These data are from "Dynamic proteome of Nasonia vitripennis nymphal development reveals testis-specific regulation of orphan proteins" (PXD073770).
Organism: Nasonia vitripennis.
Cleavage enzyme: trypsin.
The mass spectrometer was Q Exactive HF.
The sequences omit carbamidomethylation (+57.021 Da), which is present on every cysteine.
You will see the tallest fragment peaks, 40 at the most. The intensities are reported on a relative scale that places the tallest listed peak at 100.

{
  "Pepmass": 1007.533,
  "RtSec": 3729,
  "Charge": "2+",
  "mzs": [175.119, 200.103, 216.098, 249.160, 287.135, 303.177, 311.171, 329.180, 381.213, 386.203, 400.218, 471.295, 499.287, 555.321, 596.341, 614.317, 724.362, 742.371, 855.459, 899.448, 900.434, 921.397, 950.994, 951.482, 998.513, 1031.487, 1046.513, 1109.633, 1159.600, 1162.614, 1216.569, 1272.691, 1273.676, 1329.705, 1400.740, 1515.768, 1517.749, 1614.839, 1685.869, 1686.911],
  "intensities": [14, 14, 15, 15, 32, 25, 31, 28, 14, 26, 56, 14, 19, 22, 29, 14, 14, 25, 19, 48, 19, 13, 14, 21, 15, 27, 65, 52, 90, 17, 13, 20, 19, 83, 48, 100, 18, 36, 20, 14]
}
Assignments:
y3	381.213
y5	596.341
y8	899.448
y9	1046.513
y10	1159.600
y11	1272.691
y12	1329.705
y13	1400.740
y14	1515.768
y15	1614.839
y16	1685.869
y18++	950.994
b3	329.180
b4	400.218
b5	499.287
b6	614.317
b8	742.371
b9	855.459
b3-H2O	311.171
b8-H2O	724.362
a5	471.295
precursor-H2O++	998.513
QA internal	200.103
SQ internal	216.098
SQA internal	287.135
SQAV internal	386.203
Assignment: ISQAVDAGIIFSTDSKYAK
P(correct): 0.99
Modifications: none
Molecular formula: C90H144N22O30
Calculated mass: 2013.0419 Da
Matched intensity: 75%
Bonds covered: 12 of 18
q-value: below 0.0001
Taxon: Nasonia vitripennis
Order not shown by the fragments: S2-Q3, S12-D14, S15-K16, Y17-K19